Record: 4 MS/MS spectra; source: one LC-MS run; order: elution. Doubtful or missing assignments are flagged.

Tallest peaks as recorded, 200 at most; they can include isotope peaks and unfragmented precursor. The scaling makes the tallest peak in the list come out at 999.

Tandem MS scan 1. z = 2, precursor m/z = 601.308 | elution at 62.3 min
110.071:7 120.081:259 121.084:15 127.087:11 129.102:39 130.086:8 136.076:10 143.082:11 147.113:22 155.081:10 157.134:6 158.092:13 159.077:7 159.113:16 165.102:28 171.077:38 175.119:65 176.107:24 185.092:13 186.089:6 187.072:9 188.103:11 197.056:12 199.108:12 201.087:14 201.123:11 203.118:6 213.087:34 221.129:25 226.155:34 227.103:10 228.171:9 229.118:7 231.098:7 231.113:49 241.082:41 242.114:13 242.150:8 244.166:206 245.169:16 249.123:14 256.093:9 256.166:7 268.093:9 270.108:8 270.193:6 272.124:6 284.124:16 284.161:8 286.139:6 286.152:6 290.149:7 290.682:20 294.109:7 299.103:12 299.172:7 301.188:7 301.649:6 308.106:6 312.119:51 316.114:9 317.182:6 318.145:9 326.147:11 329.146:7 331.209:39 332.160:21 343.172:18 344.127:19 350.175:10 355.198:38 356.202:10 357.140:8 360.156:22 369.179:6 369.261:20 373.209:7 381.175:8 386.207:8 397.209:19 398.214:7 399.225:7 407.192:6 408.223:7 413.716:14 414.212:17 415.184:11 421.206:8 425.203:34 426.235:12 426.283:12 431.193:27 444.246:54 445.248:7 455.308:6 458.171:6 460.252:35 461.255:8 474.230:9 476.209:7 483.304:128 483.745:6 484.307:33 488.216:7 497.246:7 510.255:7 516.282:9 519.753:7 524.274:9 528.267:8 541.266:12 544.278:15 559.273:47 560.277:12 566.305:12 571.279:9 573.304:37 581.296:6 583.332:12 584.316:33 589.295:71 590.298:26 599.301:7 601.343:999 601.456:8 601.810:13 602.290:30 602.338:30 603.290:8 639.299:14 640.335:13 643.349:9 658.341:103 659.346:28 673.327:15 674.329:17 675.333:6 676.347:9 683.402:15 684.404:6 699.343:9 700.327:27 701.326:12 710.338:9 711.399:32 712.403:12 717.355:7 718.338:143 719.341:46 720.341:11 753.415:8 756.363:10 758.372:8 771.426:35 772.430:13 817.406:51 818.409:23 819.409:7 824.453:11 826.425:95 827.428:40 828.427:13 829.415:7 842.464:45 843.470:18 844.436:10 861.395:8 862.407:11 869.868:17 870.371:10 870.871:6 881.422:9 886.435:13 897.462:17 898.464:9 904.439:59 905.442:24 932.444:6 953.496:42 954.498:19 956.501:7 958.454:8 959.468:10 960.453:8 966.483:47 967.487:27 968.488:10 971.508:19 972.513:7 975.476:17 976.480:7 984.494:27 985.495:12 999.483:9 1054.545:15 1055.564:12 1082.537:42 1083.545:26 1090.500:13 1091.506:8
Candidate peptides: {"FT[Dehydrated]EAIVDAEPK": "45%", "FTE[Dehydrated]AIVDAEPK": "45%"}
The fragments leave the site open.
Fragment annotation (first sequence): 147.113 y1, 244.166 y2, 373.209 y3, 444.246 y4, 559.273 y5, 658.341 y6, 771.426 y7, 842.464 y8, 971.508 y9, 1054.545 y10, 231.113 b2, 360.156 b3, 431.193 b4, 544.278 b5, 643.349 b6, 758.372 b7, 829.415 b8, 958.454 b9, 129.102 y1-H2O, 130.086 y1-NH3, 226.155 y2-H2O, 355.198 y3-H2O, 426.235 y4-H2O, 541.266 y5-H2O, 640.335 y6-H2O, 753.415 y7-H2O, 824.453 y8-H2O, 953.496 y9-H2O, 203.118 a2, 332.160 a3, 516.282 a5, 284.124 internal T[Dehydrated]EA, 286.139 internal VDA, 316.114 internal DAE, 397.209 internal T[Dehydrated]EAI, 399.225 internal AIVD, 415.184 internal VDAE, 120.081 immonium F, 121.084 immonium F isotope, 245.169 y2 isotope, 356.202 y3-H2O isotope, 398.214 internal T[Dehydrated]EAI isotope, 445.248 y4 isotope, 560.277 y5 isotope, 659.346 y6 isotope, 772.430 y7 isotope, 843.470 y8 isotope, 954.498 y9-H2O isotope, 972.513 y9 isotope

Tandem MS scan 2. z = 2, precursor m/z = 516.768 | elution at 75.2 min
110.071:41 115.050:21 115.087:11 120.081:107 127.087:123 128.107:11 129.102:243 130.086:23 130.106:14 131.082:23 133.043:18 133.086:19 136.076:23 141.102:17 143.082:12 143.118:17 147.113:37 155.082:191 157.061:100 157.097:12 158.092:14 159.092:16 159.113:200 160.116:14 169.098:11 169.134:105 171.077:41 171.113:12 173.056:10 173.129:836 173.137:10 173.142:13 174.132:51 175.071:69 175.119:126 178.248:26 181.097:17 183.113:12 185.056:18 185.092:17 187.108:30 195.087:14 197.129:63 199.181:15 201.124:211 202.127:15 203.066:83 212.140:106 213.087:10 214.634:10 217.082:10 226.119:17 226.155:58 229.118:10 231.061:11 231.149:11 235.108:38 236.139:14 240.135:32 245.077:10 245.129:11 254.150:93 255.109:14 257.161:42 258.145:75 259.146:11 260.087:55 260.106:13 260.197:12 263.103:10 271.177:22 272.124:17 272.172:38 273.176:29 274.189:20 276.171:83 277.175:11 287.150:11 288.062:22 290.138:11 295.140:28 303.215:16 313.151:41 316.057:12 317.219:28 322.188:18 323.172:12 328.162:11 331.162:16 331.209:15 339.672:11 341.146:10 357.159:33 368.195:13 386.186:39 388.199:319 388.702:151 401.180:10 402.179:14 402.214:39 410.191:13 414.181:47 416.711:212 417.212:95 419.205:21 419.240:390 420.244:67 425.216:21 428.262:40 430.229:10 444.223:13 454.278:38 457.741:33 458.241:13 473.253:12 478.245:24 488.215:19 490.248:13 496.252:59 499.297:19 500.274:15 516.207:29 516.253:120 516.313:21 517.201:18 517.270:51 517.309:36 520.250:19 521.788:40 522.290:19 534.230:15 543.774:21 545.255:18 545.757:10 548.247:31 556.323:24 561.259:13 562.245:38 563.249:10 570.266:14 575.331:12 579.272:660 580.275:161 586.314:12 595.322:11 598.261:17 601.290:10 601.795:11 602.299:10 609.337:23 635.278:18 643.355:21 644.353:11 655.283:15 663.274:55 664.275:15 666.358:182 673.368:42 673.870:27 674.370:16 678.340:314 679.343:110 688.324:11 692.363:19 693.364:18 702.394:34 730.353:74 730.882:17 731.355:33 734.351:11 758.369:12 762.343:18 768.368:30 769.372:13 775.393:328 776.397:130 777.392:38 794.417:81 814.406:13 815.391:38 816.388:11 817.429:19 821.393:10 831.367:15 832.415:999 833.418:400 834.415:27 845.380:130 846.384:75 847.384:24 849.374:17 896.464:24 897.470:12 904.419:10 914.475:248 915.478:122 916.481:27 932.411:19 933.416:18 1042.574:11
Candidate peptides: {"SLGPVC[Carbamidomethyl]PFR": "99%"}
Bonds covered: 8 of 8; Specificity: one end was not made by the enzyme
Fragment annotation: 175.119 y1, 322.188 y2, 419.240 y3, 579.272 y4, 290.138 y4++, 678.340 y5, 339.672 y5++, 775.393 y6, 388.199 y6++, 832.415 y7, 416.711 y7++, 473.253 y8++, 201.124 b2, 258.145 b3, 158.092 y1-NH3, 402.214 y3-NH3, 561.259 y4-H2O, 562.245 y4-NH3, 331.162 y5-NH3++, 758.369 y6-NH3, 815.391 y7-NH3, 183.113 b2-H2O, 240.135 b3-H2O, 173.129 a2, 127.087 internal GP-CO, 143.118 internal LG-CO, 155.082 internal GP, 169.134 internal PV-CO, 171.113 internal LG, 197.129 internal PV, 245.129 internal PF, 254.150 internal GPV, 260.106 internal VC[Carbamidomethyl], 357.159 internal PVC[Carbamidomethyl], 414.181 internal GPVC[Carbamidomethyl], 120.081 immonium F, 133.043 immonium C(cam), 174.132 a2 isotope, 202.127 b2 isotope, 259.146 b3 isotope, 388.702 y6++ isotope, 417.212 y7++ isotope, 420.244 y3 isotope, 563.249 y4-NH3 isotope, 580.275 y4 isotope, 679.343 y5 isotope, 776.397 y6 isotope, 816.388 y7-NH3 isotope, 833.418 y7 isotope, 834.415 y7 2nd isotope

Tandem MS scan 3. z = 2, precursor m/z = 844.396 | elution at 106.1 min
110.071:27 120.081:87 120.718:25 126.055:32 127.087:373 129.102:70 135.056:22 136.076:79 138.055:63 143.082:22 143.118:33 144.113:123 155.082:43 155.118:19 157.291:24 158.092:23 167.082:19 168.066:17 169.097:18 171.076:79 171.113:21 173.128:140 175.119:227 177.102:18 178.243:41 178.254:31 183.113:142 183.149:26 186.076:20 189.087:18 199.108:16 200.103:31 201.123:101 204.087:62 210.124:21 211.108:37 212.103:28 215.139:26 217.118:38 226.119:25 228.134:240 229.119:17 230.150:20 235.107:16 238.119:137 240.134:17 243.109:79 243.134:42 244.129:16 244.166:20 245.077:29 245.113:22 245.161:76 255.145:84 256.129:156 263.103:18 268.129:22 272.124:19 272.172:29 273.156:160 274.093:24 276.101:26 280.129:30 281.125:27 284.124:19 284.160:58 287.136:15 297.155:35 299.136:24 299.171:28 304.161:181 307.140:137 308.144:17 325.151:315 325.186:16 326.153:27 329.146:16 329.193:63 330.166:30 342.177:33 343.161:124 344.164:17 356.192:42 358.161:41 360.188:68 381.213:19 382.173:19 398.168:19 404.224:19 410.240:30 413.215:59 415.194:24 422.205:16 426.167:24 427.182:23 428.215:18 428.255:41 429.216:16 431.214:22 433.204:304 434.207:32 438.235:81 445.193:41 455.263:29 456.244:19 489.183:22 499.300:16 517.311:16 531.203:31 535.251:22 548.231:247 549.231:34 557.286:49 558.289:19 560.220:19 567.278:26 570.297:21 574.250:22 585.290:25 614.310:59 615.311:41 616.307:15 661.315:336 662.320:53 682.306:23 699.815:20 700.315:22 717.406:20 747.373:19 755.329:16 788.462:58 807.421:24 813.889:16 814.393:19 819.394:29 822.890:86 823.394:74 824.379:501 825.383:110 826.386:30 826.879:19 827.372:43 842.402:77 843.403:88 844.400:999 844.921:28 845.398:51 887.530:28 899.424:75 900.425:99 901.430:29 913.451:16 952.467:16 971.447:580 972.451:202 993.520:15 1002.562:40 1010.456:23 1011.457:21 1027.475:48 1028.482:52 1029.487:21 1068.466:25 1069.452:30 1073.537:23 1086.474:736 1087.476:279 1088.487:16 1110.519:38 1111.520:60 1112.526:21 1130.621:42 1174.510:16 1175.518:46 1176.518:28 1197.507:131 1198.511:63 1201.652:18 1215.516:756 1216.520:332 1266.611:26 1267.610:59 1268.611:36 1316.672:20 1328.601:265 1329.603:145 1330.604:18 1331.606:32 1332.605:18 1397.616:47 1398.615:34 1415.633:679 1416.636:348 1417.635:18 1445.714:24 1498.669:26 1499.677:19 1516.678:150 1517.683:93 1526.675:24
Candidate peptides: {"K[Carbamyl]TSLEDFYLDEER": "85%", "[Carbamyl]-KTSLEDFYLDEER": "5%"}
The fragments leave the site open.
Bonds covered: 12 of 12
Fragment annotation (first sequence): 175.119 y1, 304.161 y2, 433.204 y3, 548.231 y4, 661.315 y5, 824.379 y6, 971.447 y7, 1086.474 y8, 1215.516 y9, 1328.601 y10, 1415.633 y11, 1516.678 y12, 273.156 b2, 360.188 b3, 1027.475 b8, 158.092 y1-NH3, 287.136 y2-NH3, 415.194 y3-H2O, 531.203 y4-NH3, 1068.466 y8-H2O, 1069.452 y8-NH3, 1197.507 y9-H2O, 1397.616 y11-H2O, 1498.669 y12-H2O, 255.145 b2-H2O, 256.129 b2-NH3, 342.177 b3-H2O, 343.161 b3-NH3, 455.263 b4-H2O, 456.244 b4-NH3, 585.290 b5-NH3, 700.315 b6-NH3, 1010.456 b8-NH3, 144.113 a1, 245.161 a2, 844.400 prec++, 171.076 internal TS-H2O, 173.128 internal SL-CO, 183.113 internal SL-H2O, 189.087 internal TS, 201.123 internal SL, 215.139 internal LE-CO, 229.119 internal LD, 235.107 internal DF-CO, 243.134 internal LE, 245.077 internal ED, 263.103 internal DF, 330.166 internal SLE, 358.161 internal LED, 426.167 internal DFY, 431.214 internal TSLE, 445.193 internal SLED, 120.081 immonium F, 136.076 immonium Y, 344.164 b3-NH3 isotope, 434.207 y3 isotope, 549.231 y4 isotope, 662.320 y5 isotope, 825.383 y6 isotope, 826.386 y6 2nd isotope, 972.451 y7 isotope, 1011.457 b8-NH3 isotope, 1028.482 b8 isotope, 1029.487 b8 2nd isotope, 1087.476 y8 isotope, 1088.487 y8 2nd isotope, 1198.511 y9-H2O isotope, 1216.520 y9 isotope, 1329.603 y10 isotope, 1330.604 y10 2nd isotope, 1398.615 y11-H2O isotope, 1416.636 y11 isotope, 1417.635 y11 2nd isotope, 1499.677 y12-H2O isotope, 1517.683 y12 isotope

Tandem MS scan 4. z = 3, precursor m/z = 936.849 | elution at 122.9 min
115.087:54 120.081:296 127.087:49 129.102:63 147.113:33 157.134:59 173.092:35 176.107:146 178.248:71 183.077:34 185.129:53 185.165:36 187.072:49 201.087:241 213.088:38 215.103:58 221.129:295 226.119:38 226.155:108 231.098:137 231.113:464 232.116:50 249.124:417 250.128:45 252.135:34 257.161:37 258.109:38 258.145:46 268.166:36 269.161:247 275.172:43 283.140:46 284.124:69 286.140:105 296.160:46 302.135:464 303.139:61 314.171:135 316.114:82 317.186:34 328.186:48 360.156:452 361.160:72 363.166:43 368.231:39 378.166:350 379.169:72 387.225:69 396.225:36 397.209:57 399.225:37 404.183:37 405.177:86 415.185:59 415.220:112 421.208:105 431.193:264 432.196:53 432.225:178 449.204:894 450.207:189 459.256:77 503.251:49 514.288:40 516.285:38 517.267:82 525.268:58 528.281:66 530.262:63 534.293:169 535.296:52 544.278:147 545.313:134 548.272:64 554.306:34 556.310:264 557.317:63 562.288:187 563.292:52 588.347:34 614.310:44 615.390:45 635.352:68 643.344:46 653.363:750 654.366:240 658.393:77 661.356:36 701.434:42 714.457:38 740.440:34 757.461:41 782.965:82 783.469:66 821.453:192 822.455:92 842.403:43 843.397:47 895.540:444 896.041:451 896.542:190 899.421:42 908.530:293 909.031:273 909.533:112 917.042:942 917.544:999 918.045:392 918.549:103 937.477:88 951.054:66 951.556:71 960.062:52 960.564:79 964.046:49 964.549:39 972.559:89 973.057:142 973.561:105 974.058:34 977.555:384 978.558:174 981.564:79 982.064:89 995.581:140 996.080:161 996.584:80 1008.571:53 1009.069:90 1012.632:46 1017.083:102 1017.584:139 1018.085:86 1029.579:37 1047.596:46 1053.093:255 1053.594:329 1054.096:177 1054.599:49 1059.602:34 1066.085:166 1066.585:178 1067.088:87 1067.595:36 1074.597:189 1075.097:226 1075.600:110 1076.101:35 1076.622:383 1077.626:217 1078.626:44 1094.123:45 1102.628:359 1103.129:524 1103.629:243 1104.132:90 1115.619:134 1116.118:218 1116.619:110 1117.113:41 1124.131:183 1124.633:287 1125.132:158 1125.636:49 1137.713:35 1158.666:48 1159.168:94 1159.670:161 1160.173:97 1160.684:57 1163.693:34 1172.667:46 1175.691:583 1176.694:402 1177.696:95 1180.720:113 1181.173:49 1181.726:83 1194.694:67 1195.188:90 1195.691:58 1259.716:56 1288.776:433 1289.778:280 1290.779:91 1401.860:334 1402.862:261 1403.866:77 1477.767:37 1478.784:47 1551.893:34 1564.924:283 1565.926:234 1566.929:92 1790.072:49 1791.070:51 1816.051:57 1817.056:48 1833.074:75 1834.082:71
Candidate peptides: {"FTEAIVDAEPK[Carbamyl]YLIVVRPAPPPSQK": "90%"}
Bonds covered: 20 of 24
Fragment annotation: 147.113 y1, 275.172 y2, 459.256 y4, 556.310 y5, 653.363 y6, 821.453 y8, 977.555 y9, 1076.622 y10, 1175.691 y11, 588.347 y11++, 1288.776 y12, 1401.860 y13, 701.434 y13++, 1564.924 y14, 782.965 y14++, 1833.074 y16, 917.042 y16++, 981.564 y17++, 1017.083 y18++, 1074.597 y19++, 1124.131 y20++, 249.124 b2, 378.166 b3, 449.204 b4, 562.288 b5, 661.356 b6, 129.102 y1-H2O, 257.161 y2-H2O, 258.145 y2-NH3, 173.092 y3-NH3++, 635.352 y6-H2O, 1059.602 y10-NH3, 1158.666 y11-NH3, 1816.051 y16-NH3, 908.530 y16-NH3++, 972.559 y17-H2O++, 973.057 y17-NH3++, 1008.571 y18-NH3++, 1066.085 y19-NH3++, 1115.619 y20-NH3++, 231.113 b2-H2O, 360.156 b3-H2O, 431.193 b4-H2O, 544.278 b5-H2O, 643.344 b6-H2O, 221.129 a2, 421.208 a4, 534.293 a5, 157.134 internal AI-CO, 183.077 internal EA-H2O, 185.129 internal AI, 187.072 internal DA, 201.087 internal EA, 213.088 internal TE-H2O, 215.103 internal VD, 231.098 internal TE, 269.161 internal PK[Carbamyl], 284.124 internal TEA-H2O, 286.140 internal VDA, 296.160 internal EAI-H2O, 302.135 internal TEA, 314.171 internal EAI, 316.114 internal DAE, 328.186 internal IVD, 399.225 internal AIVD, 415.185 internal VDAE, 415.220 internal TEAI, 432.225 internal PK[Carbamyl]Y, 545.313 internal PK[Carbamyl]YL, 658.393 internal PK[Carbamyl]YLI, 757.461 internal PK[Carbamyl]YLIV, 120.081 immonium F, 232.116 b2-H2O isotope, 250.128 b2 isotope, 303.139 internal TEA isotope, 361.160 b3-H2O isotope, 379.169 b3 isotope, 432.196 b4-H2O isotope, 450.207 b4 isotope, 535.296 a5 isotope, 557.317 y5 isotope, 563.292 b5 isotope, 654.366 y6 isotope, 783.469 y14++ isotope, 822.455 y8 isotope, 909.031 y16-NH3++ isotope, 909.533 y16-NH3++ 2nd isotope, 917.544 y16++ isotope, 918.045 y16++ 2nd isotope, 918.549 y16++ 3rd isotope, 973.561 y17-NH3++ isotope, 974.058 y17-NH3++ 2nd isotope, 978.558 y9 isotope, 982.064 y17++ isotope, 1009.069 y18-NH3++ isotope, 1017.584 y18++ isotope, 1018.085 y18++ 2nd isotope, 1066.585 y19-NH3++ isotope, 1067.088 y19-NH3++ 2nd isotope, 1067.595 y19-NH3++ 3rd isotope, 1075.097 y19++ isotope, 1075.600 y19++ 2nd isotope, 1076.101 y19++ 3rd isotope, 1077.626 y10 isotope, 1078.626 y10 2nd isotope, 1116.118 y20-NH3++ isotope, 1116.619 y20-NH3++ 2nd isotope, 1117.113 y20-NH3++ 3rd isotope, 1124.633 y20++ isotope, 1125.132 y20++ 2nd isotope, 1125.636 y20++ 3rd isotope, 1176.694 y11 isotope, 1177.696 y11 2nd isotope, 1289.778 y12 isotope, 1290.779 y12 2nd isotope, 1402.862 y13 isotope, 1403.866 y13 2nd isotope, 1565.926 y14 isotope, 1566.929 y14 2nd isotope, 1817.056 y16-NH3 isotope, 1834.082 y16 isotope

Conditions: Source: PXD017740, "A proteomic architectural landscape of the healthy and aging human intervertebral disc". Source organism: Homo sapiens. Pulverised disc tissue extracted with 4M GuHCl, ethanol precipitated, reduced/alkylated, trypsin/LysC digested, high-pH reversed-phase fractionated into 4 fractions; nanoLC C18 50 cm, Orbitrap Fusion Lumos, positive DDA, HCD, label-free MaxQuant LFQ. Experimental condition: material: intervertebral disc; extract: 4M guanidine hydrochloride extract, tryptic peptides; fraction: high pH reversed-phase fraction 2. Proteolysis: trypsin. Instrument: Orbitrap Fusion Lumos; fragmentation: HCD.